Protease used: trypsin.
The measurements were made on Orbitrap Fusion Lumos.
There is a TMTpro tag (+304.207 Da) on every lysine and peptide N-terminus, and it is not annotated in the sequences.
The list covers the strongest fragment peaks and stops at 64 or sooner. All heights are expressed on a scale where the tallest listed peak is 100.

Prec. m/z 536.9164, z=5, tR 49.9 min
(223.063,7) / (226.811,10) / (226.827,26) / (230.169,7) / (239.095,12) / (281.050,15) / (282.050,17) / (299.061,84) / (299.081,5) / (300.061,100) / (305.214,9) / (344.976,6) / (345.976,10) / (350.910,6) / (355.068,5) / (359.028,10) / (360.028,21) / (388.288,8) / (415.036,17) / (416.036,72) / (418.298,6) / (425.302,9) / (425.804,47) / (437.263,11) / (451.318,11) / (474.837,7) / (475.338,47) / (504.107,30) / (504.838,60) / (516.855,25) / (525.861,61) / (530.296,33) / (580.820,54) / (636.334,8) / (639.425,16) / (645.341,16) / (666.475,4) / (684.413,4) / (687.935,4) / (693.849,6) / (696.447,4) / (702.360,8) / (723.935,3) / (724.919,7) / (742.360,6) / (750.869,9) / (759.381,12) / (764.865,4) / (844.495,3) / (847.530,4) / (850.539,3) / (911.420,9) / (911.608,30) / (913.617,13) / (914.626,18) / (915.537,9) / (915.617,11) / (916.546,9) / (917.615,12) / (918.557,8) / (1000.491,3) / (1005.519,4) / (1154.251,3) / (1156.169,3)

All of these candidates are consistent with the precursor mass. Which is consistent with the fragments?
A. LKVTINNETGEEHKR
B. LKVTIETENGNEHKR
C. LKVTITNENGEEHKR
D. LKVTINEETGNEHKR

A fits best.

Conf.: 0.99
Ions assigned:
305.214,intact tag
418.298,b1
425.804,b2^2
437.263,y4^2
475.338,b3^2
516.855,b4-18^2
525.861,b4^2
530.296,y6^2
580.820,y7^2
636.334,y8-18^2
639.425,b6^2
645.341,y8^2
687.935,b7-17^2
693.849,y9-17^2
696.447,b7^2
702.360,y9^2
750.869,y10-17^2
759.381,y10^2